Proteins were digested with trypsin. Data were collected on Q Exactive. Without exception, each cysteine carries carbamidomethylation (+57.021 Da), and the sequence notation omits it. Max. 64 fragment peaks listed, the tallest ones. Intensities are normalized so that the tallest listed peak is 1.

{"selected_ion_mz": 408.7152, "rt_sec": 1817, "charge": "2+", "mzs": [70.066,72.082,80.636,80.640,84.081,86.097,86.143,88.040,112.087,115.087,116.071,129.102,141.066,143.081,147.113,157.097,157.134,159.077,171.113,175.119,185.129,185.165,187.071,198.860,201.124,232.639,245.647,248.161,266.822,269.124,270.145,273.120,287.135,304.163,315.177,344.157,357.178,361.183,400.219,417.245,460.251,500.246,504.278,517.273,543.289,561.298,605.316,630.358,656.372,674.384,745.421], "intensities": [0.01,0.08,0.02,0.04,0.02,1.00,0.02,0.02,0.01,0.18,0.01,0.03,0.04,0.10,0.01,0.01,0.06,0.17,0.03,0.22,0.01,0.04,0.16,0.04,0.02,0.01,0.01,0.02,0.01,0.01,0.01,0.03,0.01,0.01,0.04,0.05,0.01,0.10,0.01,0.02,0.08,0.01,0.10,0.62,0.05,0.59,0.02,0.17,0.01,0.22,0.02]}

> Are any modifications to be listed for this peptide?
Negative.

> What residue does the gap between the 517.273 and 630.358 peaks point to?
The step is 113.085; leucine or isoleucine (L/I) has residue mass 113.084 and matches it.

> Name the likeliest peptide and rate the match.
1) DALGVADR (confidence 99%)

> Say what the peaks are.
  72.082 imm(V)
  86.097 imm(L/I)
  88.040 a1
  112.087 imm(R-NH3)
  129.102 int. GV-CO
  157.097 int. GV
  157.134 int. AL-CO
  159.077 a2
  171.113 int. LG
  175.119 y1
  185.129 int. AL
  187.071 b2
  273.120 y2-NH3
  344.157 y3-NH3
  357.178 b4
  361.183 y3
  460.251 y4
  500.246 y5-NH3
  517.273 y5
  630.358 y6
Likely co-fragmented peptide: AALGSLER [z=2] - b2 143.081, y2 304.163, b5 400.219, y3 417.245, y4 504.278, y5 561.298, y6 674.384, y7 745.421